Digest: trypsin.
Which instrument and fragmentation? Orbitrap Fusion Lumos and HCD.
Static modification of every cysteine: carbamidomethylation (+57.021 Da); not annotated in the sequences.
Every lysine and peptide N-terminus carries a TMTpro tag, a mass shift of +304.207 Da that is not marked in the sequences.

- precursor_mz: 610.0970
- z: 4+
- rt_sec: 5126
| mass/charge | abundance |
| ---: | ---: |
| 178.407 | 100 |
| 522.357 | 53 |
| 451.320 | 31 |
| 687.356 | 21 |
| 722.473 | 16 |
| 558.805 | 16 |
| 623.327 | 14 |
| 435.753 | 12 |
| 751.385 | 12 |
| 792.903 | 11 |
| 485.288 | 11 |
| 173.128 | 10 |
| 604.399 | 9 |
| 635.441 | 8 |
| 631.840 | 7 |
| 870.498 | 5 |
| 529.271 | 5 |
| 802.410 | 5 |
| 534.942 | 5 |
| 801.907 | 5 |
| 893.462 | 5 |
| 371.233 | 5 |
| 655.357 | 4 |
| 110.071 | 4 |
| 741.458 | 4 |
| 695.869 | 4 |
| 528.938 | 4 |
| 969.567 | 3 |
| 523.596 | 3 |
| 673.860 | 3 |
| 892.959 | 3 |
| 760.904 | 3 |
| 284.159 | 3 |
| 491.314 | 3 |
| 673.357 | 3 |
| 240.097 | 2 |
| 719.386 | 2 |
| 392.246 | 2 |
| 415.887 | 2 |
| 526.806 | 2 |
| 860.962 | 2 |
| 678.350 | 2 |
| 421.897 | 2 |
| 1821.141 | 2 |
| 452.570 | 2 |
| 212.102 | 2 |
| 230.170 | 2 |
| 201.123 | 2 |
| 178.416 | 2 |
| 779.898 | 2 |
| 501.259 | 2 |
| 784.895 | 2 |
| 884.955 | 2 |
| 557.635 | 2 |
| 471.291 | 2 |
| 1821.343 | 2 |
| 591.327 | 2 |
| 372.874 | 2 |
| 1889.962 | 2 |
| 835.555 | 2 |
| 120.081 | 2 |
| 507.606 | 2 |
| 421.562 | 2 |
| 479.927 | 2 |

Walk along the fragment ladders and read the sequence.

Precursor m/z = 610.0970, charge = 4+, neutral mass = 2436.359 Da.

y ladder, starting at 19.018 for water plus a proton, read from the C-terminus:
y1 451.320: +432.302 = K(+304.21)
y2 522.357: +71.037 = A
y3 635.441: +113.084 = L/I
y4 722.473: +87.032 = S
y5 835.555: +113.082 = L/I
Subtracting the last y ion from MH+: 1601.81 = unidentified residues

b series (read from the N-terminus; start 1.007, a proton):
b1 392.246: +391.239 = S with the terminal +304.21
b2 491.314: +99.068 = V
b3 604.399: +113.085 = L/I
b4 741.458: +137.059 = H
b5 870.498: +129.040 = E
b6 969.567: +99.069 = V

Joining the ladders at b 969.567 and y 835.555: 633.25 = unidentified residues

These singly charged ions give only part of the sequence: SVLHEV[633.25]LSLAK. L stands for leucine or isoleucine, which have the same mass.

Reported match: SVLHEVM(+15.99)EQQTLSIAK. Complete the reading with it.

633.25 = M(+15.99)EQQT (calculated 633.243)
Peptide mass: 2436.354 Da (calculated).

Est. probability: 99%
Ions assigned:
ion	m/z
y2	522.357
y1	451.320
b9++	687.356
y4	722.473
b7++	558.805
b8++	623.327
b5++	435.753
b10++	751.385
b11-H2O++	792.903
b6++	485.288
internal LS-CO	173.128
b3	604.399
y3	635.441
b5	870.498
b11++ M+1	802.410
b11++	801.907
b13-NH3++	893.462
b4++	371.233
imm. H	110.071
b4	741.458
b6	969.567
b13-H2O++	892.959
b2	491.314
b1	392.246
b9-H2O++	678.350
internal LS	201.123
y5	835.555